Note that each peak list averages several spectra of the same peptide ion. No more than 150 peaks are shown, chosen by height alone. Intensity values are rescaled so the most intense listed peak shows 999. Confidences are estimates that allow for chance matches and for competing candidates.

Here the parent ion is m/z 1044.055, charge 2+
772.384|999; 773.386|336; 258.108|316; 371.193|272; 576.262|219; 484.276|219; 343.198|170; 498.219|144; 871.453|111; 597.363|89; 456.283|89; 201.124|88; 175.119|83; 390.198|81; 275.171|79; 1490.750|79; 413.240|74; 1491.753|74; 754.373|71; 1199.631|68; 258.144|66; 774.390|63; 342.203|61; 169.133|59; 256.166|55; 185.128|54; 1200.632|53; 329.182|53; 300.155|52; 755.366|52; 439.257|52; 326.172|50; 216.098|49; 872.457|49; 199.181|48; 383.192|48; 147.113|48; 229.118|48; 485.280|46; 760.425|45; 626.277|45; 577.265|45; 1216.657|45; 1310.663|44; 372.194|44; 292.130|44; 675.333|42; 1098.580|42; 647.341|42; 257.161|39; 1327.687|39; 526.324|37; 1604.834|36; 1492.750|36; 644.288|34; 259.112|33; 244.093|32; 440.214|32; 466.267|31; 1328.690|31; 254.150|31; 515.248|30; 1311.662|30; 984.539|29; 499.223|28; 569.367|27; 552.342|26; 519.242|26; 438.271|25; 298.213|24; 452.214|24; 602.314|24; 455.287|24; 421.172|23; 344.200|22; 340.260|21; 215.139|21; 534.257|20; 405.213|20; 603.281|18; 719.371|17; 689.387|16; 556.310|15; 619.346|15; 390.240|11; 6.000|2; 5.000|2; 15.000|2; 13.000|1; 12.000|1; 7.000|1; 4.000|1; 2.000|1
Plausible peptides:
1) AADILLYQTNLVPVGEDQK, 0.99
Modifications: none
Theoretical neutral mass: 2086.0946 Da
Backbone bonds with an ion: 16 of 18
Protein match: Tryptophan--tRNA ligase (trpS, P00954)
Protein's organism: Escherichia coli
Order not fixed by the main ion series: A1-D3
Ion assignments:
- 147.113: y1
- 201.124: internal DI-28
- 216.098: internal TN
- 229.118: internal DI
- 244.093: internal DQ
- 254.150: internal PVG
- 257.161: y2-18
- 258.108: b3
- 258.144: y2-17
- 259.112: b3 M+1
- 275.171: y2
- 292.130: internal YQ
- 300.155: internal ADI
- 329.182: internal TNL
- 340.260: internal ILL
- 342.203: internal DIL
- 343.198: a4
- 344.200: a4 M+1
- 371.193: b4
- 372.194: y3-18
- 383.192: internal PVGE
- 390.198: y3
- 390.240: internal LLY
- 405.213: internal LYQ
- 413.240: internal ADIL
- 455.287: internal DILL
- 456.283: a5
- 466.267: b5-18
- 484.276: b5
- 485.280: b5 M+1
- 498.219: internal PVGED
- 499.223: internal PVGED M+1
- 519.242: y4
- 569.367: a6
- 576.262: y5
- 577.265: y5 M+1
- 597.363: b6
- 626.277: internal PVGEDQ
- 675.333: y6
- 754.373: y7-18
- 755.366: y7-18 M+1
- 760.425: b7
- 772.384: y7
- 773.386: y7 M+1
- 774.390: y7 M+2
- 871.453: y8
- 872.457: y8 M+1
- 984.539: y9
- 1098.580: y10
- 1199.631: y11
- 1200.632: y11 M+1
- 1216.657: b11
- 1310.663: y12-17
- 1311.662: y12-17 M+1
- 1327.687: y12
- 1328.690: y12 M+1
- 1490.750: y13
- 1491.753: y13 M+1
- 1492.750: y13 M+2

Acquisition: The material is from Escherichia coli. Acquired with HCD fragmentation.